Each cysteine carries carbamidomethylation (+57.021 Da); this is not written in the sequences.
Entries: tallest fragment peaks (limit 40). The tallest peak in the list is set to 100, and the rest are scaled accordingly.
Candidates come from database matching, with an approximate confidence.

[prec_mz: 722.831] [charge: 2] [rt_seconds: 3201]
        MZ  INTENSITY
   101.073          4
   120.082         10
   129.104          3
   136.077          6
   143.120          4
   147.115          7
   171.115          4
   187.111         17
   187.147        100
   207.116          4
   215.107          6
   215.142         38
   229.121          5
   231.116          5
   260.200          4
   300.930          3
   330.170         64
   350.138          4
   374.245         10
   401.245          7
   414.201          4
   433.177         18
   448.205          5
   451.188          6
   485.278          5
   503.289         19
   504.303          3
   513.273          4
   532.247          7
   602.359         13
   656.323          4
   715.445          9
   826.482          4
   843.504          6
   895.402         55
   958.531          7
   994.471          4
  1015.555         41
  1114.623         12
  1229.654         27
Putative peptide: SDFTVPFVCGCR 90%
Modified residues: only the fixed ones
Elemental formula: C62H93N17O19S2
Calculated monoisotopic mass: 1443.6275 Da
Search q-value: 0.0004
From protein: Pyridoxal 5'-phosphate synthase subunit PdxS (pdxS, A0AAW8R5G0)
Taxon: Carnobacterium divergens
Observed mass: 1443.647 Da
Residues whose order the peaks leave open: S1-F3, P6-R12
Peaks accounted for:
| m/z | ion |
|---|---|
| 895.402 | y(7) |
| 448.205 | y(7)^2 |
| 994.471 | y(8) +V |
| 350.138 | b(3) +SDF |
| 451.188 | b(4) +T |
| 433.177 | b(4)-H2O |
| 532.247 | b(5)-H2O |
| 120.082 | immonium F |
Probable second peptide in the scan: TLDVGDQLVENLK, 2+, precursor 722.40. Ions: y(1) 147.115, b(2) 215.142, y(2) 260.200, b(3) 330.170, y(3) 374.245, y(4) 503.289, y(5) 602.359, y(6) 715.445, y(7) 843.504, y(8) 958.531, y(9) 1015.555, y(10) 1114.623, y(11) 1229.654

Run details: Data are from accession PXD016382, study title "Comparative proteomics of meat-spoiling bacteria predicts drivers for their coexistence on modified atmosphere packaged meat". Sample conditions: material: bacterial cells; medium: meat simulation medium; time: exponential growth phase. Enzyme used for proteolysis: trypsin. Fragmentation by HCD; spectra measured on Q Exactive HF-X.